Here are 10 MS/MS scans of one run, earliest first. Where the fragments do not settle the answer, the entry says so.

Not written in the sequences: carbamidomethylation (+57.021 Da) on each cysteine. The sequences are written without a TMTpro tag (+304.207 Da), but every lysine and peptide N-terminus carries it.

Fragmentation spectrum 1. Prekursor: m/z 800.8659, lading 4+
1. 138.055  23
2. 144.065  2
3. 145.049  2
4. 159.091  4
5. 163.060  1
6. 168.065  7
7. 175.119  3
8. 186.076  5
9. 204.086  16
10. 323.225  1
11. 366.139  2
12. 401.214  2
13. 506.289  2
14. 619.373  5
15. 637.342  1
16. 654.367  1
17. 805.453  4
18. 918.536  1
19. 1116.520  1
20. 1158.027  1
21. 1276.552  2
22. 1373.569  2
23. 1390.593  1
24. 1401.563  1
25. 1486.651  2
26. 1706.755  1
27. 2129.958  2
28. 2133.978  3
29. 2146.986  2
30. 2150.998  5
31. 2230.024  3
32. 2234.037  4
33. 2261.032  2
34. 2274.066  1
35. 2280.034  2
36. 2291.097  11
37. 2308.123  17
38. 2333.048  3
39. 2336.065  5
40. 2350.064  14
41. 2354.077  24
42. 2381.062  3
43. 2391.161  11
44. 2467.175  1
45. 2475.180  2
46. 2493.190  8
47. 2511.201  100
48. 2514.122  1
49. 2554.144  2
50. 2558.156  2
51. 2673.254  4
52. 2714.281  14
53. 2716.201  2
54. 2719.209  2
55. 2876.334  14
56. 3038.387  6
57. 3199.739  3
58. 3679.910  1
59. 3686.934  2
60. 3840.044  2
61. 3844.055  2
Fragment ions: 175.119 = y1 +R, 401.214 = y3 +PE, 654.367 = y5 +PR, 1116.520 = y9, 1276.552 = y10 +C, 1390.593 = y11 +N, 506.289 = b3 +GGS, 619.373 = b4 +L, 805.453 = b5 +W, 918.536 = b6 +L, 637.342 = y5-NH3, 1373.569 = y11-NH3, 1486.651 = y12-NH3, 138.055 = HexNAc fragment, 144.065 = HexNAc fragment, 168.065 = HexNAc-2H2O, 186.076 = HexNAc-H2O, 204.086 = HexNAc, 366.139 = HexHexNAc, 2308.123 = Y0, 2511.201 = Y1, 2714.281 = Y2, 2876.334 = Y3, 3038.387 = Y4, 159.091 = imm. W
Top candidate: GGSLWLN(+892.32)CSTNCPRPER (probable, 90%)
Chemical formula: C124[13C]7H211N31[15N]2O55S2 | Source protein: Intercellular adhesion molecule 5 (Icam5, D4A435)

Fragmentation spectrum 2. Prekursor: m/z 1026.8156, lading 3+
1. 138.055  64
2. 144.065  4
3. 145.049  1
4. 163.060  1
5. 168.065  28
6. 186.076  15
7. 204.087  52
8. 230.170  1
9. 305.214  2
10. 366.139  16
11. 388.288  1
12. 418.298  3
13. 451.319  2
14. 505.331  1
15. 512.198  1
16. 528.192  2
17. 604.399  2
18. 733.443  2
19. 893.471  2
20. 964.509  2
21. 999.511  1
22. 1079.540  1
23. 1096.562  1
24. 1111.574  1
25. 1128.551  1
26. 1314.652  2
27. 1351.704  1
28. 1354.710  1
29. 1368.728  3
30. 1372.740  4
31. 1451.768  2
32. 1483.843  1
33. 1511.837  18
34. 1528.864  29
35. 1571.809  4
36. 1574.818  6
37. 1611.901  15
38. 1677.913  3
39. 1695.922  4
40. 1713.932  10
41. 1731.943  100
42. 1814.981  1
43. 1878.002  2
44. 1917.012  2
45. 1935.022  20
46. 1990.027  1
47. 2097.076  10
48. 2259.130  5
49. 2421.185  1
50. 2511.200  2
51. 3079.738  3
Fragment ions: 451.319 = y1 +K, 1111.574 = y7, 418.298 = b1 +L, 505.331 = b2 +S, 604.399 = b3 +V, 733.443 = b4 +E, 893.471 = b5 +C, 964.509 = b6 +A, 138.055 = HexNAc fragment, 144.065 = HexNAc fragment, 168.065 = HexNAc-2H2O, 186.076 = HexNAc-H2O, 204.087 = HexNAc, 366.139 = HexHexNAc, 512.198 = HexHexNAcFuc, 528.192 = Hex2HexNAc, 1528.864 = Y0, 1731.943 = Y1, 1878.002 = Y1+Fuc, 1935.022 = Y2, 2097.076 = Y3, 2259.130 = Y4, 2421.185 = Y5, 305.214 = intact tag
Top candidate: LSVECANK, glycosylated (about 1550 Da of glycan, composition uncertain) (probable, 90%)

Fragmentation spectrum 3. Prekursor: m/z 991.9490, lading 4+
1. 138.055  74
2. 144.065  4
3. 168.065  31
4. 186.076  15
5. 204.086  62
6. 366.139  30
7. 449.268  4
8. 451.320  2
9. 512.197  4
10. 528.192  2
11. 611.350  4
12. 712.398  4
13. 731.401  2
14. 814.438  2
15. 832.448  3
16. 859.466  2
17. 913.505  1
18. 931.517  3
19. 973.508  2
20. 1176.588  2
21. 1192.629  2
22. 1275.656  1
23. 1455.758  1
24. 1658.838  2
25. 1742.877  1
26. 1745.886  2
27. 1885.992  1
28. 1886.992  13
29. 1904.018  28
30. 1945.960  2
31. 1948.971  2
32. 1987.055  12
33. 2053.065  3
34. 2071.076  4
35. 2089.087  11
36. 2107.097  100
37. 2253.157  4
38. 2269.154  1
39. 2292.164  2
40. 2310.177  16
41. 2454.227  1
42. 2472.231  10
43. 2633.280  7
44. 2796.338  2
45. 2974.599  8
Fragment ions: 451.320 = y1 +K, 611.350 = y2 +C, 712.398 = y3 +T, 859.466 = y4 +F, 973.508 = y5 +N, 1455.758 = y10, 449.268 = b2 +GS, 731.401 = b5 +PGQ, 832.448 = b6 +T, 931.517 = b7 +V, 1192.629 = b9 +NF, 814.438 = b6-H2O, 913.505 = b7-H2O, 1275.656 = b10-H2O, 138.055 = HexNAc fragment, 144.065 = HexNAc fragment, 168.065 = HexNAc-2H2O, 186.076 = HexNAc-H2O, 204.086 = HexNAc, 366.139 = HexHexNAc, 512.197 = HexHexNAcFuc, 528.192 = Hex2HexNAc, 1904.018 = Y0, 2107.097 = Y1, 2253.157 = Y1+Fuc, 2310.177 = Y2, 2472.231 = Y3, 2796.338 = Y5
Top candidate: GSPGQTVNFTCK carrying about 2061 Da of N-glycan of unsettled composition (probable, 90%)

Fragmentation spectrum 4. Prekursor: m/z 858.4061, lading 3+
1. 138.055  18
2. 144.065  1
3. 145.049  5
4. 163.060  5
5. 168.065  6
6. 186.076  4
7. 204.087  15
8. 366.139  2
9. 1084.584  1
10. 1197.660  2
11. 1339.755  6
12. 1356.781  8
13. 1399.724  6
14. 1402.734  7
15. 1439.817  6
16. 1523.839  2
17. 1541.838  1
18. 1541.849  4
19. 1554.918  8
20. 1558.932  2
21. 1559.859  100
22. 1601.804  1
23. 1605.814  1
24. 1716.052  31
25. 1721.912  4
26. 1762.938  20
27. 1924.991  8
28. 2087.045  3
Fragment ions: -
Top candidate: no peptide assigned

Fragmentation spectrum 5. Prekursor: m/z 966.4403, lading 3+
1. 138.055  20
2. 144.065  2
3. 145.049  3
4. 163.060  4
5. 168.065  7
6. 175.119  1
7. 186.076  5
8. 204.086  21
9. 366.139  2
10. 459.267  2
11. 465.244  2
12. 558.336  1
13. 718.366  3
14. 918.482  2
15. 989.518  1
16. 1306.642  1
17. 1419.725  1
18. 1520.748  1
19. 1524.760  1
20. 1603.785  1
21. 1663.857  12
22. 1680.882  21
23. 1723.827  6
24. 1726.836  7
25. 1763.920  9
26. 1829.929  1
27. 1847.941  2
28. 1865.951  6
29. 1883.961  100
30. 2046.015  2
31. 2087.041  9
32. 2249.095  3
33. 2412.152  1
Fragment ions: 175.119 = y1 +R, 459.267 = y5, 558.336 = y6 +V, 718.366 = y7 +C, 918.482 = y9 +SL, 989.518 = y10 +A, 465.244 = b1 +C, 138.055 = HexNAc fragment, 144.065 = HexNAc fragment, 168.065 = HexNAc-2H2O, 186.076 = HexNAc-H2O, 204.086 = HexNAc, 366.139 = HexHexNAc, 1680.882 = Y0, 1883.961 = Y1, 2087.041 = Y2, 2249.095 = Y3
Top candidate: CLN(+1216.42)ASLCVGGVAR (probable, 90%)
Chemical formula: C109[13C]7H198N22[15N]2O56S2 | Source protein: 5'-nucleotidase (Nt5e, P21588)

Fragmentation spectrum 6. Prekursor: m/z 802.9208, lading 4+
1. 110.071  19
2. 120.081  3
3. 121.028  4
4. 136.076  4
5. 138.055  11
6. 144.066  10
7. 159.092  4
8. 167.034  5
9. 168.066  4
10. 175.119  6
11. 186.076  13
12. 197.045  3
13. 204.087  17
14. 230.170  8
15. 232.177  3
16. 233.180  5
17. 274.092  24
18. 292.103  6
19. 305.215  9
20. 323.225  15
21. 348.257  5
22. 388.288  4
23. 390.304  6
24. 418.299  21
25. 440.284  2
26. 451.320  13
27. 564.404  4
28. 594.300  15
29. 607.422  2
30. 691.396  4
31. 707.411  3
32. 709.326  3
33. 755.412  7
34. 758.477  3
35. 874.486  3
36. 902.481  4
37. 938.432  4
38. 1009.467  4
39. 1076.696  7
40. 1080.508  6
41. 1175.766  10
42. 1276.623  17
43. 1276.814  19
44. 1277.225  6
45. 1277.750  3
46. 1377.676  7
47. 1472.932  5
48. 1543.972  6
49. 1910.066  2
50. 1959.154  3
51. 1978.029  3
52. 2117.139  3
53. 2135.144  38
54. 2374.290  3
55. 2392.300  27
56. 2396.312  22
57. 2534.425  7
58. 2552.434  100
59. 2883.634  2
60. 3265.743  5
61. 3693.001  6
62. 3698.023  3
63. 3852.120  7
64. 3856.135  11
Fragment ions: 175.119 = y1 +R, 594.300 = y5, 709.326 = y6 +D, 938.432 = y8 +TQ, 1009.467 = y9 +A, 1080.508 = y10 +A, 1276.623 = y12 +PV, 1377.676 = y13 +T, 2135.144 = y17, 418.299 = b1 +I, 1076.696 = b4 +PEK, 1175.766 = b5 +V, 1276.814 = b6 +T, 1472.932 = b8 +PV, 1543.972 = b9 +A, 1959.154 = b13, 2117.139 = y17-H2O, 390.304 = a1, 138.055 = HexNAc fragment, 144.066 = HexNAc fragment, 168.066 = HexNAc-2H2O, 186.076 = HexNAc-H2O, 204.087 = HexNAc, 274.092 = NeuAc-H2O, 292.103 = NeuAc, 2552.434 = Y0, 758.477 = internal-PEKV, 120.081 = imm. F, 305.215 = intact tag
Top candidate: IPEKVTPVAATQDGFTNR plus O-linked sugar of composition HexNAc1Hex1NeuAc1 (+656.228 Da), site not determined (probable, 90%)

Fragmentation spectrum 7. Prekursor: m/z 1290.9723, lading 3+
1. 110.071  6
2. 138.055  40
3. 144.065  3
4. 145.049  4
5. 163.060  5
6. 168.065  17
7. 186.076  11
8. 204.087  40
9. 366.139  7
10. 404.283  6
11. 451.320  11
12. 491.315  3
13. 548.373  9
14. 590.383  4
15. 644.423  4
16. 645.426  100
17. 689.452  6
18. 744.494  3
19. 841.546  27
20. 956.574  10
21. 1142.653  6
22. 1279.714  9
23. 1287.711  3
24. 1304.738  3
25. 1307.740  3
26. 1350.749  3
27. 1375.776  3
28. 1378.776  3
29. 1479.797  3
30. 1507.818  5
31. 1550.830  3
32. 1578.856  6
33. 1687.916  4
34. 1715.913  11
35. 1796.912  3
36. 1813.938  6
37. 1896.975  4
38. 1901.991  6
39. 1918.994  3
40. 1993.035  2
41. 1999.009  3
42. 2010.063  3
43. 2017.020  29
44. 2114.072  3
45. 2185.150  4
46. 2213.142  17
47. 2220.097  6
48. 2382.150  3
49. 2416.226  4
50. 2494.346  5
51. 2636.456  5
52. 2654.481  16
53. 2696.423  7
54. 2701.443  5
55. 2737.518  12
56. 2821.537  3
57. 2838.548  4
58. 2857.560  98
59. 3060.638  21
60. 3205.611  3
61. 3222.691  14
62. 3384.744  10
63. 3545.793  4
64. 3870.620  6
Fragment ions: 451.320 = y1 +K, 548.373 = y2 +P, 645.426 = y3 +P, 744.494 = y4 +V, 841.546 = y5 +P, 956.574 = y6 +D, 1142.653 = y7 +W, 1279.714 = y8 +H, 1350.749 = y9 +A, 1479.797 = y10 +E, 1550.830 = y11 +A, 404.283 = b1 +V, 491.315 = b2 +S, 590.383 = b3 +V, 689.452 = b4 +V, 1304.738 = b10, 1375.776 = b11 +A, 1813.938 = b14 +HWD, 2010.063 = b16 +PV, 1287.711 = b10-NH3, 1796.912 = b14-NH3, 1993.035 = b16-NH3, 138.055 = HexNAc fragment, 144.065 = HexNAc fragment, 168.065 = HexNAc-2H2O, 186.076 = HexNAc-H2O, 204.087 = HexNAc, 366.139 = HexHexNAc, 2654.481 = Y0, 2857.560 = Y1, 3060.638 = Y2, 3222.691 = Y3, 3384.744 = Y4, 110.071 = imm. H
Top candidate: VSVVN(+1216.42)STLAEAHWDPVPPK (probable, 90%)
Chemical formula: C155[13C]14H270N28[15N]4O69

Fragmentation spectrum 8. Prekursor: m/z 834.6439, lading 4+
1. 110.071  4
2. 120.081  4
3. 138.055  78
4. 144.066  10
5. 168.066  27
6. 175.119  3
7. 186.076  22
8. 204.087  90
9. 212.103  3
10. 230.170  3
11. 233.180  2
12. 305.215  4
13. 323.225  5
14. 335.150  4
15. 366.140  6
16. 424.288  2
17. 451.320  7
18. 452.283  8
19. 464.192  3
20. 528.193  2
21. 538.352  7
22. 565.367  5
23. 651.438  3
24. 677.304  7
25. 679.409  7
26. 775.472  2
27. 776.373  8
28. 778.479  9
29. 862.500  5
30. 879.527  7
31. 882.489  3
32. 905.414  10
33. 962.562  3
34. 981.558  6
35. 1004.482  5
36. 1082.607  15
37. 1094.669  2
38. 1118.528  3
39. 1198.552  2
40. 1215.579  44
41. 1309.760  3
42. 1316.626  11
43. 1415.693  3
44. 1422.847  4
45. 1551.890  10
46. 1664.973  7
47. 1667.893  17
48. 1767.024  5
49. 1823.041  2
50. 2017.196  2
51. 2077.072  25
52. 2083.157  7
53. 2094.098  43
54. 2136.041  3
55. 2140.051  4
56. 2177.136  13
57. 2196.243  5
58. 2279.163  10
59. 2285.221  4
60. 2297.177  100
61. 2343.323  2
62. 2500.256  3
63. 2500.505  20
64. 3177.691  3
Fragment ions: 175.119 = y1 +R, 335.150 = y2 +C, 464.192 = y3 +E, 677.304 = y5 +NV, 776.373 = y6 +V, 905.414 = y7 +E, 1004.482 = y8 +V, 1118.528 = y9 +N, 1215.579 = y10 +P, 1316.626 = y11 +T, 1415.693 = y12 +V, 452.283 = b1 +F, 565.367 = b2 +L, 679.409 = b3 +N, 778.479 = b4 +V, 879.527 = b5 +T, 1198.552 = y10-NH3, 862.500 = b5-NH3, 424.288 = a1, 138.055 = HexNAc fragment, 144.066 = HexNAc fragment, 168.066 = HexNAc-2H2O, 186.076 = HexNAc-H2O, 204.087 = HexNAc, 366.140 = HexHexNAc, 528.193 = Hex2HexNAc, 2094.098 = Y0, 2297.177 = Y1, 2500.256 = Y2, 212.103 = internal-PN, 120.081 = imm. F, 305.215 = intact tag
Top candidate: FLNVTPNVEVNVECR, glycosylated (about 1241 Da of glycan, composition uncertain) (probable, 90%)

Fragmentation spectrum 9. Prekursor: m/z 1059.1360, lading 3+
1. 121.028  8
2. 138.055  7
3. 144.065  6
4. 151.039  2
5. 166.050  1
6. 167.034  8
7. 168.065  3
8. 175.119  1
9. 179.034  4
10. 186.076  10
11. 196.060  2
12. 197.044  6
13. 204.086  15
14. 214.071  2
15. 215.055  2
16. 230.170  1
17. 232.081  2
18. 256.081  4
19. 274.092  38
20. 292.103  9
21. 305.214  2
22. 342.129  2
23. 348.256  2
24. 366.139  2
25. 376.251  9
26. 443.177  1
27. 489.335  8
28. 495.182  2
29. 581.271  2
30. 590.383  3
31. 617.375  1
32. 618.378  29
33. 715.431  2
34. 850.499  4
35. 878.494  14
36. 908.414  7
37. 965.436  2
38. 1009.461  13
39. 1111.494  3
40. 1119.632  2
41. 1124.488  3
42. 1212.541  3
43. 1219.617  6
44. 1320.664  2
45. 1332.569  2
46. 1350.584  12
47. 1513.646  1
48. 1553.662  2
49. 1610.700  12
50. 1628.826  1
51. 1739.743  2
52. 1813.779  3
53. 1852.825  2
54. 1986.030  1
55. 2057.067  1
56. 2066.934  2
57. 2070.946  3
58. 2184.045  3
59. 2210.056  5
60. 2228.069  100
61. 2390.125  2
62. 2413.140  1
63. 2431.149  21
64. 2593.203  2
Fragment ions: 175.119 = y1 +R, 581.271 = y5, 908.414 = y8 +PTE, 1009.461 = y9 +T, 1124.488 = y10 +D, 1350.584 = y12 +PE, 1513.646 = y13 +Y, 1610.700 = y14 +P, 1739.743 = y15 +E, 1852.825 = y16 +L, 376.251 = b1 +A, 489.335 = b2 +L, 618.378 = b3 +E, 715.431 = b4 +P, 878.494 = b5 +Y, 1219.617 = b8 +PED, 1320.664 = b9 +T, 1332.569 = y12-H2O, 348.256 = a1, 590.383 = a3, 850.499 = a5, 138.055 = HexNAc fragment, 144.065 = HexNAc fragment, 168.065 = HexNAc-2H2O, 186.076 = HexNAc-H2O, 204.086 = HexNAc, 274.092 = NeuAc-H2O, 292.103 = NeuAc, 366.139 = HexHexNAc, 2228.069 = Y0, 2431.149 = Y1, 342.129 = internal-PED, 443.177 = internal-PEDT, 305.214 = intact tag
Top candidate: ALEPYPEDTPTEMTSSR and O-linked sugar of composition HexNAc1Hex1NeuAc2 (+947.323 Da), position not fixed by the fragments (probable, 90%)

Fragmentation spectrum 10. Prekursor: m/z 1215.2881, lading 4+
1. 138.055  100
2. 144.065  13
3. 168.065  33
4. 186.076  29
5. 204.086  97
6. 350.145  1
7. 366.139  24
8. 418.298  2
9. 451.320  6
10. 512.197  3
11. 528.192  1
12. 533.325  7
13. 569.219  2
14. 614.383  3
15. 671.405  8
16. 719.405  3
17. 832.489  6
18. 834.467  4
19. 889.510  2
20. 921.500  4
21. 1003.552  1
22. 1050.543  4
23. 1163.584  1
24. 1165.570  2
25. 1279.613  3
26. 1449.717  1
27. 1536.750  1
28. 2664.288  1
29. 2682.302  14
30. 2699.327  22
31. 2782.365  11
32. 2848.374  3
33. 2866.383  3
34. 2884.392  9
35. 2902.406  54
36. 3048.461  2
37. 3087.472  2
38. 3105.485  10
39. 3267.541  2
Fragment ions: 451.320 = y1 +K, 614.383 = y2 +Y, 671.405 = y3 +G, 834.467 = y4 +Y, 921.500 = y5 +S, 1050.543 = y6 +E, 1165.570 = y7 +D, 1279.613 = y8 +N, 1449.717 = y10 +GL, 1536.750 = y11 +S, 418.298 = b1 +L, 533.325 = b2 +D, 719.405 = b3 +W, 832.489 = b4 +L, 889.510 = b5 +G, 1003.552 = b6 +N, 1163.584 = b7 +C, 138.055 = HexNAc fragment, 144.065 = HexNAc fragment, 168.065 = HexNAc-2H2O, 186.076 = HexNAc-H2O, 204.086 = HexNAc, 366.139 = HexHexNAc, 512.197 = HexHexNAcFuc, 528.192 = Hex2HexNAc, 2699.327 = Y0, 2902.406 = Y1, 3048.461 = Y1+Fuc, 3105.485 = Y2, 3267.541 = Y3
Top candidate: LDWLGNCSGLNDESYGYK with an N-glycan of about 2159 Da, composition not settled (probable, 90%)

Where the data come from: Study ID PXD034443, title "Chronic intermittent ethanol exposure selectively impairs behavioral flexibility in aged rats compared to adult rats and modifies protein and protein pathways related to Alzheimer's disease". Derived from Rattus norvegicus. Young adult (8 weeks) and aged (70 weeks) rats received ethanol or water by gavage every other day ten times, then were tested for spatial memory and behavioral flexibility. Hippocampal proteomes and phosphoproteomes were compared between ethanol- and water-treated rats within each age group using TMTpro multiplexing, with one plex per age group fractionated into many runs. Experimental condition: material: hippocampus; time: aged (70 weeks old at start); tmt mix: ethanol gavage and water gavage rats; fraction: 3. Proteins were digested with trypsin. Spectrometer: Q Exactive HF.